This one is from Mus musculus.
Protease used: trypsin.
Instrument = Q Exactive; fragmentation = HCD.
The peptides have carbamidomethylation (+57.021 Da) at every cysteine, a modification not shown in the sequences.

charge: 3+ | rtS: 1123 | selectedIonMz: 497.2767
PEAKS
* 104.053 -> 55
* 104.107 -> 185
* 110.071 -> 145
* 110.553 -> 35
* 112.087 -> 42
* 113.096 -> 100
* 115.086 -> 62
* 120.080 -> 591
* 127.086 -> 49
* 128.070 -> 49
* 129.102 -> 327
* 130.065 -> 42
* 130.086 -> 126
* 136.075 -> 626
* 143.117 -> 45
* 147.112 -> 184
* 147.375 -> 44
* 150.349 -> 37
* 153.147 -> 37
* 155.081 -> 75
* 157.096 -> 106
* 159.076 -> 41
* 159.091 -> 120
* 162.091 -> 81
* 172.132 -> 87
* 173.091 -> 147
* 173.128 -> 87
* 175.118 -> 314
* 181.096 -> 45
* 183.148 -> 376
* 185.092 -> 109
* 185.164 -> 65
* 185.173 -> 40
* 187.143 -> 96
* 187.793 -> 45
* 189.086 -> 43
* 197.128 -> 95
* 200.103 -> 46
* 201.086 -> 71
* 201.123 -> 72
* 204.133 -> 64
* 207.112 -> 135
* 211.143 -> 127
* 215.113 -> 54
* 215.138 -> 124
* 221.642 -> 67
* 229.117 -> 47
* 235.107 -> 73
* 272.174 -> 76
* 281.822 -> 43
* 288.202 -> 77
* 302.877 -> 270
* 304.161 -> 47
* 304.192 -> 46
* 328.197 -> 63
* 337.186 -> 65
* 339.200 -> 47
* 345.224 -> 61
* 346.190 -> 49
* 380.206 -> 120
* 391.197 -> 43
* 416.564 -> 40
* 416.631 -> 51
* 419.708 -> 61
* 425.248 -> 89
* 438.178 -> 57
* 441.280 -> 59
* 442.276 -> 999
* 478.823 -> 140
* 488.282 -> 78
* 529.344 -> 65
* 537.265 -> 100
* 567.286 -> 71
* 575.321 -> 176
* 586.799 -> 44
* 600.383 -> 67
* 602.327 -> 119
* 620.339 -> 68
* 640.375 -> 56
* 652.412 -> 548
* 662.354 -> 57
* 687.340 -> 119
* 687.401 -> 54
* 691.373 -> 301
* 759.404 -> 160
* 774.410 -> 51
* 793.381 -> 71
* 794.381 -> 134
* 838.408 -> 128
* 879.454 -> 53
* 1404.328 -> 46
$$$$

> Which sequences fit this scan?
KNLYTAM(ox)PLPIGR
Confidence: 99%

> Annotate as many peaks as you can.
104.053 [M immonium]; 112.087 [R-NH3 immonium]; 136.075 [Y immonium]; 175.118 [y1]; 215.113 [y2-NH3]; 221.642 [y4^2]; 328.197 [y3-NH3]; 337.186 [b6-H2O^2]; 339.200 [b3-NH3]; 345.224 [y3]; 346.190 [b6^2]; 391.197 [internal-NLY]; 416.564 [y11^3]; 419.708 [b7^2]; 425.248 [y4-NH3]; 442.276 [y4]; 602.327 [b5-H2O]; 620.339 [b5]; 652.412 [y6]; 691.373 [b6]; 774.410 [b7-CH4SO]; 838.408 [b7]